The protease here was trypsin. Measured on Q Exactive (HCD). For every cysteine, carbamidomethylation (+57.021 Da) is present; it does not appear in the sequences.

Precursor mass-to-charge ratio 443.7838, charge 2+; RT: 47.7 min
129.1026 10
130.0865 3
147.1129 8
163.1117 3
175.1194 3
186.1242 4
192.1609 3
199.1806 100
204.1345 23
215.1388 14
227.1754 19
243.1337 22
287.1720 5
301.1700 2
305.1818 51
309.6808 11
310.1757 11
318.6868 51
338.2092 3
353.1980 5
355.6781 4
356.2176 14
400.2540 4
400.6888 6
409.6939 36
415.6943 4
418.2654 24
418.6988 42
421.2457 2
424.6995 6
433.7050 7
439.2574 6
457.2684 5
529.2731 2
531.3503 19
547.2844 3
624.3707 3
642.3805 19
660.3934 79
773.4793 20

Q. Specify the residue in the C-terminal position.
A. Lysine, K.

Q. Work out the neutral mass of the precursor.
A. Neutral mass: 885.553 Da; formula: (m/z − 1.00728) × 2.

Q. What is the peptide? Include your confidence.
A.
* LIELLTGK [0.99]

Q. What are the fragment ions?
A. y1-H2O 129.1026 | y1-NH3 130.0865 | y1 147.1129 | y2-H2O 186.1242 | a2 199.1806 | y2 204.1345 | int LT 215.1388 | b2 227.1754 | int IE 243.1337 | y3-H2O 287.1720 | y3 305.1818 | b3-H2O 338.2092 | b3 356.2176 | y4-H2O 400.2540 | y4 418.2654 | int ELLT 457.2684 | y5 531.3503 | y6-H2O 642.3805 | y6 660.3934 | y7 773.4793

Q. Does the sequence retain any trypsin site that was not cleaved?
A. None present.

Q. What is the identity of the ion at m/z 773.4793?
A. The identity of the m/z 773.4793 peak is y7: the last 7 residues (IELLTGK), charge 1+.

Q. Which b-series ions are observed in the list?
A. b2 and b3.